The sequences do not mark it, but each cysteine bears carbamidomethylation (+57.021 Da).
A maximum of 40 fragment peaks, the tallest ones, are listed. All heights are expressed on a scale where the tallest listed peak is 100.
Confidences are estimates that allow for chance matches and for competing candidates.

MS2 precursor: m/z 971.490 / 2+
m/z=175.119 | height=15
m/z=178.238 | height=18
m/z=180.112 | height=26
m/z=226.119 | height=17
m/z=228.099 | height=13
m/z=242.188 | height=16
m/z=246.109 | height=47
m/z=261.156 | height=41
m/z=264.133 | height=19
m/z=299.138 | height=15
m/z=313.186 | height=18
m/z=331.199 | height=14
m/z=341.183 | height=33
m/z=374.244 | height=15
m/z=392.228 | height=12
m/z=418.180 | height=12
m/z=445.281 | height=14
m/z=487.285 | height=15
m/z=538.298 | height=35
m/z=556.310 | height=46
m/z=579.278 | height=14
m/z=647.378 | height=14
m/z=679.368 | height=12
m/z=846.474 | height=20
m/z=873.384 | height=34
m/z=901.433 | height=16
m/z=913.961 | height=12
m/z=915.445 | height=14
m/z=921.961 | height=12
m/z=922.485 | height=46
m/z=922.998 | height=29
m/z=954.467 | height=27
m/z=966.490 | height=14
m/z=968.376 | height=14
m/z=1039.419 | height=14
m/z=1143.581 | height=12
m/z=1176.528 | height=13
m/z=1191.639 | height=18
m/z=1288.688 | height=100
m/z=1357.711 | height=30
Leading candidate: SGTLKS[Phospho]PPKGFDTTAINK (99%)
Calculated mass: 1940.9609 Da; Explained intensity: 46%; Cleavages seen: 9 of 17; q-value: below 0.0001; Observed mass: 1940.965 Da
Peak identities:
m/z=175.119 | height=15 | assignment=?
m/z=178.238 | height=18 | assignment=?
m/z=180.112 | height=26 | assignment=?
m/z=226.119 | height=17 | assignment=?
m/z=228.099 | height=13 | assignment=b(3)-H2O
m/z=242.188 | height=16 | assignment=int LK
m/z=246.109 | height=47 | assignment=b(3)
m/z=261.156 | height=41 | assignment=y(2)
m/z=264.133 | height=19 | assignment=?
m/z=299.138 | height=15 | assignment=?
m/z=313.186 | height=18 | assignment=?
m/z=331.199 | height=14 | assignment=?
m/z=341.183 | height=33 | assignment=b(4)-H2O
m/z=374.244 | height=15 | assignment=y(3)
m/z=392.228 | height=12 | assignment=?
m/z=418.180 | height=12 | assignment=?
m/z=445.281 | height=14 | assignment=y(4)
m/z=487.285 | height=15 | assignment=b(5)
m/z=538.298 | height=35 | assignment=?
m/z=556.310 | height=46 | assignment=b(6)-H3PO4
m/z=579.278 | height=14 | assignment=?
m/z=647.378 | height=14 | assignment=y(6)
m/z=679.368 | height=12 | assignment=?
m/z=846.474 | height=20 | assignment=?
m/z=873.384 | height=34 | assignment=?
m/z=901.433 | height=16 | assignment=?
m/z=913.961 | height=12 | assignment=?
m/z=915.445 | height=14 | assignment=?
m/z=921.961 | height=12 | assignment=?
m/z=922.485 | height=46 | assignment=?
m/z=922.998 | height=29 | assignment=?
m/z=954.467 | height=27 | assignment=?
m/z=966.490 | height=14 | assignment=y(9)
m/z=968.376 | height=14 | assignment=?
m/z=1039.419 | height=14 | assignment=?
m/z=1143.581 | height=12 | assignment=?
m/z=1176.528 | height=13 | assignment=?
m/z=1191.639 | height=18 | assignment=y(11)
m/z=1288.688 | height=100 | assignment=y(12)
m/z=1357.711 | height=30 | assignment=y(13)-H3PO4

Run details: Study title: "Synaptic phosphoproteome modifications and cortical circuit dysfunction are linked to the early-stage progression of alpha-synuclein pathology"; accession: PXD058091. Derived from Mus musculus. Experimental condition: strain: C57; material: sensorimotor cortex homogenate; treatment: monomeric alpha-synuclein (control); time: 3 months post-injection; extract: phosphopeptide enrichment (PolyMAC). Proteolytic enzyme: trypsin. Acquisition details: instrument Orbitrap Fusion Lumos, fragmentation HCD.